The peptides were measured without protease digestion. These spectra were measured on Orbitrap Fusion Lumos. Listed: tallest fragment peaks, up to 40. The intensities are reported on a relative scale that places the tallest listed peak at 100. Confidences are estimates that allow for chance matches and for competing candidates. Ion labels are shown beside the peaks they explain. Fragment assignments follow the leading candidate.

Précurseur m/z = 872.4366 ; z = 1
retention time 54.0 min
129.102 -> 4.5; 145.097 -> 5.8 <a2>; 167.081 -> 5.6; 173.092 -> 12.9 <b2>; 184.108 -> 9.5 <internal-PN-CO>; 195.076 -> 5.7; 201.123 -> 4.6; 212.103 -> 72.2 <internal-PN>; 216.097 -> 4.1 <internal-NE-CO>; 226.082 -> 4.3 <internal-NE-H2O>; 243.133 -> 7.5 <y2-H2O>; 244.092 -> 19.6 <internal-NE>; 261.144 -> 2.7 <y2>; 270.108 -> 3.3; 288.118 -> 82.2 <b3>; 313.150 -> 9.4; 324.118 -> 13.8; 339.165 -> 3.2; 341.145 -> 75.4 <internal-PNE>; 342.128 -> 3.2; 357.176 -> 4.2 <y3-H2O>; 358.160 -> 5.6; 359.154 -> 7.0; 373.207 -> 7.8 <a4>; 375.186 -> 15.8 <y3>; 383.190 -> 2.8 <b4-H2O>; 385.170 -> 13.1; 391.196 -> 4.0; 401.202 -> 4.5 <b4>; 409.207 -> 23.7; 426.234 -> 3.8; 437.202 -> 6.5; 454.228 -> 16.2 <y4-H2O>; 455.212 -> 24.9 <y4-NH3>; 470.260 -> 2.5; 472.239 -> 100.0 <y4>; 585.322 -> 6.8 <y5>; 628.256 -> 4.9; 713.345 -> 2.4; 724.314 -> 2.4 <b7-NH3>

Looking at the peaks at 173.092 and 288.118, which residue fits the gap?
Spacing 115.026 -> aspartate (D), residue mass 115.027.

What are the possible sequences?
TADLPNEL
Chance of being right: 99%
Close rivals: none found

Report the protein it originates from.
Clathrin heavy chain 2 (CLTCL1, P53675), residues 997 to 1004 (not unique: other genes encoding it, 1).

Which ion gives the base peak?
It is y4 at m/z 472.239: the last 4 residues (PNEL), charge 1+.

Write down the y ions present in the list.
y2, y3, y4 and y5.